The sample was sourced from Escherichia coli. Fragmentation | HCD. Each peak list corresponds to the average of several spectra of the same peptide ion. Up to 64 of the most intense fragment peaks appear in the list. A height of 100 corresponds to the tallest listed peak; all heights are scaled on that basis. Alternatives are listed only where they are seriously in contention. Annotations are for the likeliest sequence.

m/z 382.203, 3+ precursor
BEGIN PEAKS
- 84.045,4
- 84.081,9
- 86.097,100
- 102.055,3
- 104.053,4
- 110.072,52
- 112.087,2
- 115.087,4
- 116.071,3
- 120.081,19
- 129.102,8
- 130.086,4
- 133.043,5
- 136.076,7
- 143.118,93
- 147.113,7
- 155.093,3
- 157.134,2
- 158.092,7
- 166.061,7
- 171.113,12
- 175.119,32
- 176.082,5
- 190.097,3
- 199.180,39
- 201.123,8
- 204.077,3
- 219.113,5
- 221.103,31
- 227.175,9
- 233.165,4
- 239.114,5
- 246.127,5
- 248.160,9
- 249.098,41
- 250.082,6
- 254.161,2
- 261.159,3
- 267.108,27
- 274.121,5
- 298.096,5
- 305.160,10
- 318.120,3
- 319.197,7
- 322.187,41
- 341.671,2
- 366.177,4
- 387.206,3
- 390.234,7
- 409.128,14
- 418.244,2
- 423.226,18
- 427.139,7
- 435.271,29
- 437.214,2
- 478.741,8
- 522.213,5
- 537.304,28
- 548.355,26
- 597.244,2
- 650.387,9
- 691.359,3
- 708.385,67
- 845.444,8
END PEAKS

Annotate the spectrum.
y1 at 175.119 | y2 at 322.187 | y3 at 435.271 | y4 at 548.355 | y5 at 708.385 | y6 at 845.444 | y6++ at 423.226 | b2 at 171.113 | b4 at 437.214 | b4++ at 219.113 | b5 at 597.244 | y1-NH3 at 158.092 | y2-NH3 at 305.160 | y3-NH3 at 418.244 | y5-NH3 at 691.359 | y7-H2O++ at 478.741 | a2 at 143.118 | internal LL-CO at 199.180 | internal LL at 227.175 | internal LF-CO at 233.165 | internal EH-CO at 239.114 | internal C(+57.02)L-CO at 246.127 | internal EH-H2O at 249.098 | internal LF at 261.159 | internal EH at 267.108 | internal C(+57.02)L at 274.121 | internal HC(+57.02) at 298.096 | internal VEH at 366.177 | internal C(+57.02)LL at 387.206 | internal EHC(+57.02)-H2O at 409.128 | internal EHC(+57.02) at 427.139 | Imm-E-H2O at 84.045 | Imm-L/I at 86.097 | Imm-E at 102.055 | Imm-H at 110.072 | Imm-R-NH3 at 112.087 | Imm-F at 120.081 | Imm-C(cam) at 133.043

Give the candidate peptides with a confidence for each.
1) AVEHC(+57.02)LLFR, almost certain, 99%

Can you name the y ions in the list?
y1, y2, y3, y4, y5 and y6.

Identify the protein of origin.
Ferric citrate uptake sigma factor FecI (fecI, P23484), residues 160 to 168.

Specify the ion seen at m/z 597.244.
Identity of m/z 597.244: b5 - the first 5 residues (AVEHC), charge 1+.

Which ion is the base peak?
The peak at m/z 86.097 is the ion Imm-L/I, which here means the immonium ion of leucine or isoleucine.